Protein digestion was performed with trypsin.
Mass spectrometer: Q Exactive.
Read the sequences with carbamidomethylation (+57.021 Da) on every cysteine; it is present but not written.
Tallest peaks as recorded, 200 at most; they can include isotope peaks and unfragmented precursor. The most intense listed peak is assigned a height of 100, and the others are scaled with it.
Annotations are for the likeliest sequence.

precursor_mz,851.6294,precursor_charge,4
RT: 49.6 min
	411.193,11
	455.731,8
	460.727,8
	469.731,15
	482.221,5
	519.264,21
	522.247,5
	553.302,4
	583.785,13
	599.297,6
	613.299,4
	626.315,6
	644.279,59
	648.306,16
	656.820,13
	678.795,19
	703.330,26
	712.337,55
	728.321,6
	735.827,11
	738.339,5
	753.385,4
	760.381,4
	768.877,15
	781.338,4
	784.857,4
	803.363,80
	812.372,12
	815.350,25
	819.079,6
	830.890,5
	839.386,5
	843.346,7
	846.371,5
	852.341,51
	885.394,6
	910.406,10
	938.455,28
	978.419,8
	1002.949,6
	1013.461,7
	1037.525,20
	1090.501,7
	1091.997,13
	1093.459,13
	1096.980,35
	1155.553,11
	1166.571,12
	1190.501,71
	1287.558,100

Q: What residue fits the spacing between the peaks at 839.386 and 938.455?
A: The observed gap, 99.069, agrees with the residue mass of valine (V), 99.068.

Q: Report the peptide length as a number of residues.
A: The peptide has 29 residues.

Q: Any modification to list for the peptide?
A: Yep: phosphorylation on S18.

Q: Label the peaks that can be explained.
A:
728.321,y6
815.350,y7
978.419,y8
1190.501,y10
1287.558,y11
644.279,y11(2+)
738.339,b6
839.386,b7
938.455,b8
469.731,b8(2+)
1037.525,b9
519.264,b9(2+)
1166.571,b10
583.785,b10(2+)
648.306,b11(2+)
712.337,b12(2+)
768.877,b13(2+)
678.795,y12-98(2+)
885.394,y16-98(2+)
411.193,b7-18(2+)
460.727,b8-18(2+)
703.330,b12-18(2+)

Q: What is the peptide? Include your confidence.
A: KDIDHETVVEEQIIGENS(ph)PPDYSEYMTGK - 99%

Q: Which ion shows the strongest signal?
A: The peak at m/z 1287.558 belongs to y11, i.e. the last 11 residues (PPDYSEYMTGK), charge 1+.

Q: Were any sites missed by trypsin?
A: Uncut after K1; total 1.

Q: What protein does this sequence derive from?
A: Transcriptional repressor protein YY1 (YY1, P25490), residues 230 to 258.

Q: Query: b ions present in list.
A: b6, b7, b8, b9, b10, b11, b12 and b13.